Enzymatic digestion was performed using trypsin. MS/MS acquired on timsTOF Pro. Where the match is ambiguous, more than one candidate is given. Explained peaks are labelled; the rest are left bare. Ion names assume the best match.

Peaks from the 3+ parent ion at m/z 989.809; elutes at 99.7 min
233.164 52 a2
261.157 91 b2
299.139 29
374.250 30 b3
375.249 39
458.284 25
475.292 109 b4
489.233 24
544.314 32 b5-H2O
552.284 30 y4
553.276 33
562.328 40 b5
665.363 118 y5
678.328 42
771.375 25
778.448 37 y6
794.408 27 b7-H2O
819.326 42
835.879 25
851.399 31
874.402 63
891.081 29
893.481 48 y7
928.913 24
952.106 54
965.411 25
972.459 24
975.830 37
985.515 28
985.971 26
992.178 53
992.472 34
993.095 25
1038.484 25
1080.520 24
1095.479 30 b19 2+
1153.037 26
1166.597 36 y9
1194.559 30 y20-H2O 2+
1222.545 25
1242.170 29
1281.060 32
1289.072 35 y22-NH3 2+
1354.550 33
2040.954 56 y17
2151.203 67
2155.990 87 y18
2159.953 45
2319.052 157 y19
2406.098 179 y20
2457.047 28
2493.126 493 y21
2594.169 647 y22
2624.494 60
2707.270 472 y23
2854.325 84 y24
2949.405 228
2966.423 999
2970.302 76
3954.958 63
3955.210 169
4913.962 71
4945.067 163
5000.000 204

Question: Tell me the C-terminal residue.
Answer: Arginine (R).

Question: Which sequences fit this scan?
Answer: LFITSSYDATTHFESTC(+57.02)LDILDVYR, firm, 99%

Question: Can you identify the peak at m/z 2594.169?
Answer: The ion at m/z 2594.169 is y22, corresponding to the last 22 residues (TSSYDATTHFESTCLDILDVYR), charge 1+.

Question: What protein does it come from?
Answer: DUF4200 domain-containing protein (XAT740_LOCUS7468, A0A813YV36, Adineta ricciae), residues 398 to 422; it is shared, with other genes numbering 2.